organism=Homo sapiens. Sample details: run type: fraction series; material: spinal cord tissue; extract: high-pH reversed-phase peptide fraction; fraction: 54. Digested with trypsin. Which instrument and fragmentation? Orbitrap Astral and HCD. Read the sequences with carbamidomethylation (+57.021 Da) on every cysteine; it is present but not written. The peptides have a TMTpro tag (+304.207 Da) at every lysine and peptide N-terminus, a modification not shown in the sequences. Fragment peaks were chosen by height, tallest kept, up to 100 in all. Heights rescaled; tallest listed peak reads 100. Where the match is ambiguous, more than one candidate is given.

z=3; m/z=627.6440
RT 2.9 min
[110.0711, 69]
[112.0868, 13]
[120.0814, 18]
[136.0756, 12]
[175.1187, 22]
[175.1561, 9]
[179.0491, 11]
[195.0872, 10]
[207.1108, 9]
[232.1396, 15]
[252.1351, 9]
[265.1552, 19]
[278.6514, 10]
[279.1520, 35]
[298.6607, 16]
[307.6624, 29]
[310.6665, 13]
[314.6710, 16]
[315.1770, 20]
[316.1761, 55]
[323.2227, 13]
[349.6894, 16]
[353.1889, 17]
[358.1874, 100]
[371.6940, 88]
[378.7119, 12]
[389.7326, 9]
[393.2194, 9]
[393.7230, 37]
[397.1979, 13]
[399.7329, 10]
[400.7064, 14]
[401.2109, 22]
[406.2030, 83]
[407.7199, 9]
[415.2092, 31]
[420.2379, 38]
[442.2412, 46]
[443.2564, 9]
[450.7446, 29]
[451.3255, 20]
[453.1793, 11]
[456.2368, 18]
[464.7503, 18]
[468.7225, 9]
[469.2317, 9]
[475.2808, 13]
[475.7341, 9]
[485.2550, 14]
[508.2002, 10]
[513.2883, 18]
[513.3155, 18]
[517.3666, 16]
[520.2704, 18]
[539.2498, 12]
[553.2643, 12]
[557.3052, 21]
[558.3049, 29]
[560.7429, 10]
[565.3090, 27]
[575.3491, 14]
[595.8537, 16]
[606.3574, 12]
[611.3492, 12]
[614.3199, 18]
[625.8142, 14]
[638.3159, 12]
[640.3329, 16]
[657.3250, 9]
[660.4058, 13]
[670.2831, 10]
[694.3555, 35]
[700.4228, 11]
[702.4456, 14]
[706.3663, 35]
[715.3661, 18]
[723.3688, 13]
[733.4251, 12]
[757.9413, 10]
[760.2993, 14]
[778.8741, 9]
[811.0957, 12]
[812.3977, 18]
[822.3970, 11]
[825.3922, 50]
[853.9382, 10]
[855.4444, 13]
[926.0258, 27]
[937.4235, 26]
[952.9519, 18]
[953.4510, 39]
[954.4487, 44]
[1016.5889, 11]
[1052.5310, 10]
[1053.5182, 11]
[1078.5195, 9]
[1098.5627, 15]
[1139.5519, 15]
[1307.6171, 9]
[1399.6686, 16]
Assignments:
371.6940  b4++
406.2030  b5-H2O++
110.0711  immonium H
825.3922  y7
954.4487  y8 13C
953.4510  y8
420.2379  b1
694.3555  y6
279.1520  b2++
415.2092  b5++
307.6624  b3++
565.3090  y5
175.1187  y1
557.3052  b2
520.2704  b7-NH3++
464.7503  b6++
456.2368  b6-NH3++
614.3199  b3
812.3977  b5-NH3
298.6607  b3-H2O++
1139.5519  y10
232.1396  y2
112.0868  immonium R-NH3
136.0756  immonium Y
1052.5310  y9
1307.6171  y12-NH3
468.7225  y8-NH3++
Sequence: DHGQSVQMEGYLGR, 99%
Formula: C73[13C]7H126N22[15N]2O26S
Protein match: Isoform 2 of Spectrin beta chain, erythrocytic (SPTB, P11277-2)
Observed mass: 1879.910 Da